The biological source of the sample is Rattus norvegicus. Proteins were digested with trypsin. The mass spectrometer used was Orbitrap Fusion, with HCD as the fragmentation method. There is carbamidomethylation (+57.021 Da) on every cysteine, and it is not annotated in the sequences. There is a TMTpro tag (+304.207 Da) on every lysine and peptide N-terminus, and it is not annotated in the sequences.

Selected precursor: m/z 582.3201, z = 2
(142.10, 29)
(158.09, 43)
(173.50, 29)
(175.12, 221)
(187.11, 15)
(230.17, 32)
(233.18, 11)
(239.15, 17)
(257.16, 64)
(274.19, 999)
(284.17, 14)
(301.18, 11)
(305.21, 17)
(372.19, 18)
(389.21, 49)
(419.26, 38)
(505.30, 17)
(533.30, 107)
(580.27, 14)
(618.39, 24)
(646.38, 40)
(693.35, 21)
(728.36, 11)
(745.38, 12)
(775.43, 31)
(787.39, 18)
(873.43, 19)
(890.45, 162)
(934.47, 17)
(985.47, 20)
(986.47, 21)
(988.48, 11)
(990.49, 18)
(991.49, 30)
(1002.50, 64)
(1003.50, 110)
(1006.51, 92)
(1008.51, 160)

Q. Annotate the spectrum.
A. y1 +R = 175.12; y2 +V = 274.19; y3 +D = 389.21; y6 +NIE = 745.38; b1 +N = 419.26; b2 +N = 533.30; b3 +I = 646.38; b4 +E = 775.43; b5 +D = 890.45; y1-NH3 = 158.09; y2-NH3 = 257.16; y3-NH3 = 372.19; y6-NH3 = 728.36; b5-NH3 = 873.43; a2 = 505.30; a3 = 618.39; intact tag = 305.21

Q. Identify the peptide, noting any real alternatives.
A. NNIEDVR [99%]

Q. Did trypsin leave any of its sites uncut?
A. None.